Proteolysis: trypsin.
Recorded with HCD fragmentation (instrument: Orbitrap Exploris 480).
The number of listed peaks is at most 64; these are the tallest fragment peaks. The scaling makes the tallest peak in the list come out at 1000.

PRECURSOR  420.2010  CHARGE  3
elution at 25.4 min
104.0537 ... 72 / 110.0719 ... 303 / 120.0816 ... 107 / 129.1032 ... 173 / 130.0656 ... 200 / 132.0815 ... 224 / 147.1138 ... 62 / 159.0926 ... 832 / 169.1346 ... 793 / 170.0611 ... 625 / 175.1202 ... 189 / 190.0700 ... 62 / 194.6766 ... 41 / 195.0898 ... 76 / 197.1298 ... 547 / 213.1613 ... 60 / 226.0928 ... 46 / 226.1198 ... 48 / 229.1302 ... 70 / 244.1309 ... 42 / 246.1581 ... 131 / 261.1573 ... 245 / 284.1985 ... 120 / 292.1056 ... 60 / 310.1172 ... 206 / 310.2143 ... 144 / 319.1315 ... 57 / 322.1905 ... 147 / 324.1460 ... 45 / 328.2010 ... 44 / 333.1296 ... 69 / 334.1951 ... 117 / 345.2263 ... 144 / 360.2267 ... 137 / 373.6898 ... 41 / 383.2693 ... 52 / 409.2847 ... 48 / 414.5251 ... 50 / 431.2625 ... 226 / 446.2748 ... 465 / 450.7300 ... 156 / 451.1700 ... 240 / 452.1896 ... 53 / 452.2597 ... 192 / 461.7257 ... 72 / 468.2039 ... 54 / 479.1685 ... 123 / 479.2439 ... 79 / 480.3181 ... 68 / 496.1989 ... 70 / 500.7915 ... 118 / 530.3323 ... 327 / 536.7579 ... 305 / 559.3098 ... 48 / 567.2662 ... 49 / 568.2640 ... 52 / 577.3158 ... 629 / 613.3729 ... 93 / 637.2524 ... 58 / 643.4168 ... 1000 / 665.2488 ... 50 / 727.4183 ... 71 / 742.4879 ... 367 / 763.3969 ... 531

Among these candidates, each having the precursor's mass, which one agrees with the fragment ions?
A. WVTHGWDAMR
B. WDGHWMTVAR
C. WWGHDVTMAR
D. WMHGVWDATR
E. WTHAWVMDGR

B. b and y ions matched in the spectrum: 2 for A, 10 for B, 4 for C, 2 for D and 2 for E.

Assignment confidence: very high
Annotated peaks: 175.1202 -> y1, 246.1581 -> y2, 345.2263 -> y3, 446.2748 -> y4, 577.3158 -> y5, 763.3969 -> y6, 450.7300 -> y7^2+, 479.2439 -> y8^2+, 536.7579 -> y9^2+, 496.1989 -> b4, 229.1302 -> y2-NH3, 328.2010 -> y3-NH3, 559.3098 -> y5-H2O, 373.6898 -> y6-NH3^2+, 468.2039 -> a4, 414.5251 -> precursor-NH3^3+, 310.1172 -> internal DGH, 104.0537 -> Imm-M, 110.0719 -> Imm-H, 159.0926 -> Imm-W